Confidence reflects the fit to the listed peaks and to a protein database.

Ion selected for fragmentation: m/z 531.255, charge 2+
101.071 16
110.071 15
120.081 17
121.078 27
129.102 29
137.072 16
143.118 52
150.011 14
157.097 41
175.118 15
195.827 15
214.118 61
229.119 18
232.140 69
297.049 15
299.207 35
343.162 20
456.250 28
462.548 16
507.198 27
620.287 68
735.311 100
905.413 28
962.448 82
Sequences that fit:
1) VGGIDLC(cam)DGR - leaning
2) VGGLDLC(cam)DGR - doubtful
The I/L forms fit the peaks equally well.
Observed mass: 1060.495 Da
Annotated peaks, taking the likeliest candidate: y6 (735.311), y9 (962.448), y2 (232.140), y5 (620.287), b3 (214.118), b2 (157.097), a2 (129.102), y8 (905.413), y4 (507.198), int. GGID (343.162), int. ID (229.119), y1 (175.118)

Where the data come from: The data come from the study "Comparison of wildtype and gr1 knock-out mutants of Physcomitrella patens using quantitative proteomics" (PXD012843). The specimen is from Physcomitrium patens. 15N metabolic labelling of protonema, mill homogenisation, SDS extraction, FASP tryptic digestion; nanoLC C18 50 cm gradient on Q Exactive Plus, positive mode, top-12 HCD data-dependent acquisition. Recorded for this sample: material: protonema; treatment: low light; mixed genotypes: wild type background (plastid roGFP2 sensor line) and gr1 knockout. The enzyme used for digestion was trypsin. Frag. method: HCD.